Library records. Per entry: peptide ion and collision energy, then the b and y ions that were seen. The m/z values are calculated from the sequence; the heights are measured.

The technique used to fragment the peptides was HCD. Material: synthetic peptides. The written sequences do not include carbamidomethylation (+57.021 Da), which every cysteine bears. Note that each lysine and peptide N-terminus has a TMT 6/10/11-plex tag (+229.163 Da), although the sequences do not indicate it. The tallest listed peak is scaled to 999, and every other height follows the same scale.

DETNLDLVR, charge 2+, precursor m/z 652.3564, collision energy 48
175.119	999	y1
274.187	110	y2
345.197	430	b1
387.271	669	y3
474.240	300	b2
502.298	60	y4
575.287	210	b3
615.382	20	y5
689.330	450	b4
729.425	20	y6
802.414	60	b5
830.473	40	y7
917.441	310	b6
959.516	50	y8

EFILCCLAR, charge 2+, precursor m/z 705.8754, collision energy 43
175.119	999	y1
246.156	150	y2
359.213	779	b1
506.281	719	b2
519.271	110	y4
619.365	769	b3
679.301	90	y5
732.449	400	b4
792.385	110	y6
892.480	110	b5
905.470	60	y7
1052.538	150	y8
1165.595	20	b7
1236.632	30	b8

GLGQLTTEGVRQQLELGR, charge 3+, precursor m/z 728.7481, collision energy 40
175.119	550	y1
232.140	163	y2
287.192	275	b1
345.224	581	y3
400.276	184	b2
457.297	255	b3
474.267	112	y4
500.288	31	y8 2+
549.823	31	y9 2+
578.333	530	y10 2+
585.356	999	b4
587.351	204	y5
642.855	51	y11 2+
671.388	102	b11 2+
693.378	61	y12 2+
698.440	398	b5
715.410	184	y6
735.417	71	b12 2+
743.902	82	y13 2+
843.468	306	y7
855.989	143	b14 2+
864.474	51	y15 2+
892.984	173	y16 2+
900.535	112	b7
920.510	367	b15 2+
949.526	82	y17 2+
977.052	51	b16 2+
999.569	51	y8
1005.563	235	b17 2+
1029.578	173	b8
1086.599	153	b9
1155.659	41	y10
1185.668	61	b10
1284.702	20	y11
1486.797	20	y13

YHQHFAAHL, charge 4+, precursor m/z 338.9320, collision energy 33
132.102	240	y1
265.650	90	b2 2+
265.808	60	b4 3+
269.161	749	y2
279.655	30	y5 2+
314.831	20	b5 3+
329.679	290	b3 2+
340.198	240	y3
348.185	30	y6 2+
393.234	889	b1
398.209	979	b4 2+
411.235	370	y4
471.743	480	b5 2+
507.261	330	b6 2+
530.292	979	b2
542.780	60	b7 2+
558.303	100	y5
658.351	999	b3
795.410	60	b4

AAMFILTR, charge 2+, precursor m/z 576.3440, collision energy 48
175.119	559	y1
276.167	100	y2
301.207	270	b1
372.244	579	b2
389.251	70	y3
502.335	30	y4
503.285	999	b3
649.403	40	y5
650.353	749	b4
763.437	140	b5
780.444	20	y6
851.481	40	y7
876.521	10	b6

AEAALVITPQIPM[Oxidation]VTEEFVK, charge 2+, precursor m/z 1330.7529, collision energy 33
301.207	70	b1
376.276	250	y1
430.250	130	b2
475.344	80	y2
501.287	170	b3
572.324	440	b4
622.413	100	y3
685.408	769	b5
751.455	80	y4
784.477	999	b6
831.952	20	y12 2+
880.498	40	y5
882.476	10	y13 2+
897.561	629	b7
998.608	559	b8
1080.614	30	y7
1223.720	50	b10
1324.702	150	y9
1336.804	80	b11
1437.786	10	y10
1662.897	70	y12
1763.945	20	y13

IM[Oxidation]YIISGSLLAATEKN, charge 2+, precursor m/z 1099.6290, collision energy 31
343.254	999	b1
490.319	666	y2
619.361	361	y3
653.353	444	b3
720.409	500	y4
766.437	833	b4
791.446	638	y5
862.483	694	y6
879.521	638	b5
966.553	278	b6
975.567	416	y7
1023.575	111	b7
1033.602	943	b15 2+
1088.651	194	y8
1110.607	111	b8
1175.683	194	y9
1223.691	139	b9
1232.705	333	y10
1319.737	583	y11
1336.775	139	b10
1407.812	111	b11
1432.821	333	y12
1545.905	111	y13